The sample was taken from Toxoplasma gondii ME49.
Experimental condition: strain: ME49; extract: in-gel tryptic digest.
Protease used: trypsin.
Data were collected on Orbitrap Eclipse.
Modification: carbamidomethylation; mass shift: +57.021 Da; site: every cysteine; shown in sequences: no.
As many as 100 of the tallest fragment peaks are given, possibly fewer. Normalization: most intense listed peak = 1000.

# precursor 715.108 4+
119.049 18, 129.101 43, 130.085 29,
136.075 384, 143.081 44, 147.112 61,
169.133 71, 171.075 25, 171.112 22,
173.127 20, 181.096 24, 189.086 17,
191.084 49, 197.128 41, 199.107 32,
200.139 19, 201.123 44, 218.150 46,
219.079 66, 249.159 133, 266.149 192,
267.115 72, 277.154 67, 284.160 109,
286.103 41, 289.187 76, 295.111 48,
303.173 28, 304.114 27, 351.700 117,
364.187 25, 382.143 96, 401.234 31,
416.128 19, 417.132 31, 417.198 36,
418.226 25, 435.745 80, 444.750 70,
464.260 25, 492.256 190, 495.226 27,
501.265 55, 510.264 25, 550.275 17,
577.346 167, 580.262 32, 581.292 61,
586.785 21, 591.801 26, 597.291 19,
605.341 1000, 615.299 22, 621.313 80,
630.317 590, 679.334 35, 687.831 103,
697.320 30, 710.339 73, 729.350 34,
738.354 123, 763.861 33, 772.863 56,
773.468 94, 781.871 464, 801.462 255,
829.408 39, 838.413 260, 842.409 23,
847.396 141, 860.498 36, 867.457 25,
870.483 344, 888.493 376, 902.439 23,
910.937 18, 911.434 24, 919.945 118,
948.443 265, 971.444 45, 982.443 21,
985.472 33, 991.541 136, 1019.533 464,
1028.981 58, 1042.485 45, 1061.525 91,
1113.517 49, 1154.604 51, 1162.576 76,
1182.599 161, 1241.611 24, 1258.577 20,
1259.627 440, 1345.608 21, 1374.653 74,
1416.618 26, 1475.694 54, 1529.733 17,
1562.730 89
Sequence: RATYIPVSMYLSTDPTLTHEYEAAK, probability 0.99
Modified residues: none | Backbone bonds with an ion: 21 of 24 | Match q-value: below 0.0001 | Protein: Dense granule protein GRA12 (GRA12, S8GHD8) | Protein positions: 358-382 | Protein's organism: Toxoplasma gondii | Neutral mass: 2856.403 Da | Residues the ladder does not order: R1-Y4
Assigned peaks: 129.101: y1-H2O, 130.085: y1-NH3, 136.075: imm. Y, 143.081: int. AA, 147.112: y1, 169.133: int. PV-CO, 171.075: int. ST-H2O, 171.112: int. PT-CO, 181.096: int. PT-H2O, 189.086: int. ST, 191.084: int. SM-CO, 197.128: int. PV, 199.107: int. PT, 200.139: y2-H2O, 201.123: y2-NH3, 218.150: y2, 219.079: int. SM, 249.159: int. YI-CO, 266.149: int. PVS-H2O, 267.115: int. MY-CO, 277.154: int. YI, 284.160: int. PVS, 286.103: int. STD-H2O, 289.187: y3, 295.111: int. MY, 303.173: b5(2+), 304.114: int. STD, 351.700: b6(2+), 364.187: int. YLS, 382.143: int. SMY, 401.234: b7(2+), 417.198: int. LSTD, 418.226: y4, 435.745: b8-H2O(2+), 444.750: b8(2+), 464.260: a4, 492.256: b4, 495.226: int. SMYL, 501.265: b9-H2O(2+), 577.346: a5, 581.292: y5, 591.801: b10(2+), 605.341: b5, 621.313: y11-H2O(2+), 630.317: y11(2+), 687.831: y12(2+), 710.339: y6, 729.350: y13-H2O(2+), 738.354: y13(2+), 772.863: y14-H2O(2+), 773.468: a7, 781.871: y14(2+), 801.462: b7, 829.408: y15-H2O(2+), 838.413: y15(2+), 847.396: y7, 860.498: a8, 870.483: b8-H2O, 888.493: b8, 910.937: y16-H2O(2+), 911.434: y16-NH3(2+), 919.945: y16(2+), 948.443: y8, 985.472: y17(2+), 991.541: a9, 1019.533: b9, 1028.981: y18(2+), 1061.525: y9, 1154.604: a10, 1162.576: y10, 1182.599: b10, 1241.611: y11-H2O, 1259.627: y11, 1374.653: y12, 1475.694: y13, 1562.730: y14